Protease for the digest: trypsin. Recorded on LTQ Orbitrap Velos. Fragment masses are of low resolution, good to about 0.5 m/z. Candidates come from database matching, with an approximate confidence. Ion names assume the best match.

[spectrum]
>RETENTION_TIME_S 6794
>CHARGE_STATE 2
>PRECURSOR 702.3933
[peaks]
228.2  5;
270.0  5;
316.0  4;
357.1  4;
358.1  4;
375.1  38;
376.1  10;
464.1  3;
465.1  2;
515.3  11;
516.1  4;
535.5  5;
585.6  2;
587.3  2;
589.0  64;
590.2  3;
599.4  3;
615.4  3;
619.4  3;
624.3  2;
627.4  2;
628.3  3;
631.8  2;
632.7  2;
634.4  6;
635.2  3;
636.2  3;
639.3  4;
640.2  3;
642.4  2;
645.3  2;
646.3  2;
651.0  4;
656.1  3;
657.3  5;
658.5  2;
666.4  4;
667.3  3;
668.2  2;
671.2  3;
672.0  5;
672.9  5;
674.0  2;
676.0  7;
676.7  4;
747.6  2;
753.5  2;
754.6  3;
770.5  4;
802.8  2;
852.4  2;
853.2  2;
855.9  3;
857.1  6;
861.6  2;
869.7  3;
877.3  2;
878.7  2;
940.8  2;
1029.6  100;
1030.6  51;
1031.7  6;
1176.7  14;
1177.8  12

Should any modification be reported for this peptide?
No reportable modification.

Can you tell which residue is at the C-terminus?
R = arginine.

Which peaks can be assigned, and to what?
228.2 is b2 | 375.1 is b3 | 376.1 is b3 M+1 | 515.3 is a5 or y10^2+ | 535.5 is y5 | 589.0 is y11^2+ | 634.4 is y6 | 635.2 is y6 M+1 | 639.3 is b6-H2O | 657.3 is b6 | 658.5 is b6 M+1 | 753.5 is b7-NH3 | 770.5 is b7 | 1029.6 is y10 | 1030.6 is y10 M+1 | 1176.7 is y11 | 1177.8 is y11 M+1

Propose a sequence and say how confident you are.
NLFPANLVAAAFR, 99%

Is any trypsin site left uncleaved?
No site was missed.